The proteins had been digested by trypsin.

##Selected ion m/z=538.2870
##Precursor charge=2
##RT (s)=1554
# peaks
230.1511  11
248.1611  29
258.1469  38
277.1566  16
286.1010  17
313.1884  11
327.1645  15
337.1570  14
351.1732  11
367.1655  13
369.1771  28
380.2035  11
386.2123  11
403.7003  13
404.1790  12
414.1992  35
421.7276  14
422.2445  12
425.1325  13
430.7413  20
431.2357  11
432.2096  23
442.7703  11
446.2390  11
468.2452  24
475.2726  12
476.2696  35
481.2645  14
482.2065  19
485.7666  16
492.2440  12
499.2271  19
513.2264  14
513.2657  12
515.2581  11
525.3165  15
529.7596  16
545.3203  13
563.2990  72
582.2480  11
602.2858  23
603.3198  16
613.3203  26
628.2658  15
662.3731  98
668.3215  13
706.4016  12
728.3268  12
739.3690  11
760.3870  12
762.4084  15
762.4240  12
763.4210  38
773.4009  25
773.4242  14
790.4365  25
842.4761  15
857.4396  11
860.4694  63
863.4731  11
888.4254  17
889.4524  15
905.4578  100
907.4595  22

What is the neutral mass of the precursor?
1074.559 Da [(m/z − 1.00728) × 2].

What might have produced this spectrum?
(+57.02)-LDQVSSEIK
Match probability: 0.85
Lower-ranked matches: n/a

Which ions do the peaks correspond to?
a2 258.15; b3 414.20; y4 476.27; b4 513.27; y5 563.30; y6 662.37; y7-NH3 773.40; y7 790.44; y8-NH3 888.43; y8 905.46

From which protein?
Very-long-chain 3-oxoacyl-CoA reductase (HSD17B12, Q53GQ0), residues 87 to 95.

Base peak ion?
mz=905.4578; ion=y8; description=the last 8 residues (DQVSSEIK), charge 1+

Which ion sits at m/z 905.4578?
Identity of m/z 905.4578: y8 - the last 8 residues (DQVSSEIK), charge 1+.